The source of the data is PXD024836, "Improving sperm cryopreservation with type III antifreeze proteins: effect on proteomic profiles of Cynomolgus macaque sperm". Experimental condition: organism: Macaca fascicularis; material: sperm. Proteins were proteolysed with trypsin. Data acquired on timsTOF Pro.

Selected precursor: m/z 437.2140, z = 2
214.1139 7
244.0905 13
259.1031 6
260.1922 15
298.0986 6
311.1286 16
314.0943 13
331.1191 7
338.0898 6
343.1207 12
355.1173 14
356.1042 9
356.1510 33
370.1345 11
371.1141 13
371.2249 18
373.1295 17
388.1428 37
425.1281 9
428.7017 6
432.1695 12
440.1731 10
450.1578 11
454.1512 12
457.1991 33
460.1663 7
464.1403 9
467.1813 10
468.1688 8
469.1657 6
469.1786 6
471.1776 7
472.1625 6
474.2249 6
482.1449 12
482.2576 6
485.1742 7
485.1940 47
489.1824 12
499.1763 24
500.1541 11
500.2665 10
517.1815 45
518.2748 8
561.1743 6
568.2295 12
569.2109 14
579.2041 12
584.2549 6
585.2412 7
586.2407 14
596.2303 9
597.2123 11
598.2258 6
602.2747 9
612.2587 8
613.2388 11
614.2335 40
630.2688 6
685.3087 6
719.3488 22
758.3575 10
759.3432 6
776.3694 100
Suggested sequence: PGSNEEIK [firm, 98%]
Modified residues: none
Molecular formula: C36H60N10O15
Calculated mass: 872.4240 Da
Precursor error: -12.0 ppm
Share of listed intensity explained: 53%
Backbone bonds with an ion: 5 of 7
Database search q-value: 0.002
Termini: one end was not made by the enzyme
Order not fixed by the main ion series: S3-N4, I7-K8
Annotation:
  260.1922 y2
  518.2748 y4
  719.3488 y6
  776.3694 y7
  356.1510 b4
  485.1940 b5
  614.2335 b6
  371.2249 y3-18
  500.2665 y4-18
  758.3575 y7-18
  759.3432 y7-17
  467.1813 b5-18
  468.1688 b5-17
  596.2303 b6-18
  597.2123 b6-17
  214.1139 a3
  457.1991 a5
  586.2407 a6
  428.7017 parent-17^2+
  331.1191 int. SNE
  355.1173 int. NEE-18
  373.1295 int. NEE
  388.1428 int. GSNE